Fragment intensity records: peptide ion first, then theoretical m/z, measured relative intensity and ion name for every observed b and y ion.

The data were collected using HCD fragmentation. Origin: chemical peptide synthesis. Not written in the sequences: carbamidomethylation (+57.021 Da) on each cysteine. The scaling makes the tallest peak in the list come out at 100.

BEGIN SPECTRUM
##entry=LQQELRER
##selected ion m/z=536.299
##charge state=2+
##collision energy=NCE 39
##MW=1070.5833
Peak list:
175.119 ; intensité 100 [y1]
242.150 ; intensité 28 [b2]
287.177 ; intensité 12 [y4++]
304.162 ; intensité 16 [y2]
415.728 ; intensité 7 [y6++]
479.757 ; intensité 17 [y7++]
573.347 ; intensité 7 [y4]
702.389 ; intensité 5 [y5]
768.436 ; intensité 4 [b6]
830.448 ; intensité 12 [y6]
897.479 ; intensité 6 [b7]
END SPECTRUM

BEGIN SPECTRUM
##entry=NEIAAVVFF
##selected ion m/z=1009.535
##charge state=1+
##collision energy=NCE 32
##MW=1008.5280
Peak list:
244.093 ; intensité 94 [b2]
313.155 ; intensité 15 [y2]
357.177 ; intensité 100 [b3]
428.214 ; intensité 85 [b4]
499.251 ; intensité 100 [b5]
598.320 ; intensité 70 [b6]
697.388 ; intensité 14 [b7]
END SPECTRUM

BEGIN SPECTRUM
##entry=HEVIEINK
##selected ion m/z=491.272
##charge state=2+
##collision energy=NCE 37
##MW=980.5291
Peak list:
147.113 ; intensité 35 [y1]
261.156 ; intensité 45 [y2]
267.109 ; intensité 100 [b2]
366.177 ; intensité 61 [b3]
374.240 ; intensité 18 [y3]
479.261 ; intensité 46 [b4]
503.282 ; intensité 9 [y4]
608.304 ; intensité 66 [b5]
616.366 ; intensité 6 [y5]
715.435 ; intensité 9 [y6]
721.388 ; intensité 8 [b6]
844.477 ; intensité 8 [y7]
END SPECTRUM

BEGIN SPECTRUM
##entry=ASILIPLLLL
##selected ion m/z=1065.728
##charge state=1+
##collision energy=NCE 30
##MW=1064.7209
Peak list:
245.186 ; intensité 9 [y2]
272.160 ; intensité 40 [b3]
358.270 ; intensité 7 [y3]
385.245 ; intensité 100 [b4]
498.329 ; intensité 33 [b5]
568.407 ; intensité 81 [y5]
595.381 ; intensité 26 [b6]
681.491 ; intensité 12 [y6]
708.465 ; intensité 30 [b7]
821.549 ; intensité 15 [b8]
END SPECTRUM

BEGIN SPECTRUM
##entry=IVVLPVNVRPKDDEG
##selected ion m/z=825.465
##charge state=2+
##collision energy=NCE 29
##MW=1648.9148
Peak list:
213.160 ; intensité 81 [b2]
312.228 ; intensité 86 [b3]
425.312 ; intensité 8 [b4]
515.252 ; intensité 1 [y9++]
613.312 ; intensité 50 [y11++]
660.284 ; intensité 4 [y6]
669.854 ; intensité 22 [y12++]
719.388 ; intensité 10 [y13++]
723.427 ; intensité 1 [b13++]
768.923 ; intensité 4 [y14++]
816.385 ; intensité 4 [y7]
915.453 ; intensité 3 [y8]
990.646 ; intensité 2 [b9]
1029.496 ; intensité 7 [y9]
1128.564 ; intensité 5 [y10]
1225.617 ; intensité 100 [y11]
1338.701 ; intensité 12 [y12]
1437.770 ; intensité 11 [y13]
END SPECTRUM

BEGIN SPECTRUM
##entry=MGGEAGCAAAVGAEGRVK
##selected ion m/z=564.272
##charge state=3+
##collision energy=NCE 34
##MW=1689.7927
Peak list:
147.113 ; intensité 7 [y1]
189.069 ; intensité 13 [b2]
246.091 ; intensité 11 [b3]
246.181 ; intensité 1 [y2]
294.677 ; intensité 1 [y5++]
330.195 ; intensité 3 [y6++]
358.706 ; intensité 8 [y7++]
375.133 ; intensité 5 [b4]
408.240 ; intensité 6 [y8++]
443.759 ; intensité 3 [y9++]
446.170 ; intensité 2 [b5]
459.304 ; intensité 17 [y4]
479.277 ; intensité 3 [y10++]
514.796 ; intensité 5 [y11++]
588.346 ; intensité 18 [y5]
594.811 ; intensité 6 [y12++]
623.322 ; intensité 20 [y13++]
658.841 ; intensité 23 [y14++]
659.383 ; intensité 18 [y6]
663.223 ; intensité 3 [b7]
716.405 ; intensité 100 [y7]
723.362 ; intensité 6 [y15++]
734.260 ; intensité 8 [b8]
751.873 ; intensité 12 [y16++]
780.383 ; intensité 45 [y17++]
805.297 ; intensité 7 [b9]
815.473 ; intensité 45 [y8]
876.334 ; intensité 6 [b10]
886.510 ; intensité 36 [y9]
957.548 ; intensité 24 [y10]
1028.585 ; intensité 17 [y11]
1188.615 ; intensité 3 [y12]
1245.637 ; intensité 6 [y13]
1316.674 ; intensité 1 [y14]
END SPECTRUM

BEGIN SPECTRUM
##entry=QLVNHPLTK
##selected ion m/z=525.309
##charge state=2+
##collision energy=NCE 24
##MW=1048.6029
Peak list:
147.113 ; intensité 23 [y1]
242.150 ; intensité 41 [b2]
248.160 ; intensité 26 [y2]
341.218 ; intensité 6 [b3]
355.203 ; intensité 14 [y6++]
404.737 ; intensité 18 [y7++]
458.297 ; intensité 68 [y4]
592.320 ; intensité 21 [b5]
595.356 ; intensité 15 [y5]
709.399 ; intensité 51 [y6]
802.457 ; intensité 7 [b7]
808.468 ; intensité 100 [y7]
921.552 ; intensité 6 [y8]
END SPECTRUM

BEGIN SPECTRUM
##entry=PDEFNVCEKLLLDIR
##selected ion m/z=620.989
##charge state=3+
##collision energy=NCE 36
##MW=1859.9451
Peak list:
175.119 ; intensité 19 [y1]
213.087 ; intensité 33 [b2]
288.203 ; intensité 100 [y2]
342.130 ; intensité 22 [b3]
403.230 ; intensité 15 [y3]
435.792 ; intensité 2 [y7++]
489.198 ; intensité 8 [b4]
516.314 ; intensité 30 [y4]
560.242 ; intensité 1 [b9++]
580.329 ; intensité 11 [y9++]
603.241 ; intensité 11 [b5]
616.784 ; intensité 1 [b10++]
629.398 ; intensité 45 [y5]
629.863 ; intensité 6 [y10++]
686.884 ; intensité 5 [y11++]
702.309 ; intensité 9 [b6]
742.482 ; intensité 52 [y6]
760.419 ; intensité 7 [y12++]
824.940 ; intensité 4 [y13++]
870.577 ; intensité 24 [y7]
882.453 ; intensité 8 [y14++]
991.383 ; intensité 2 [b8]
999.620 ; intensité 18 [y8]
1159.650 ; intensité 36 [y9]
1258.719 ; intensité 9 [y10]
1372.762 ; intensité 4 [y11]
END SPECTRUM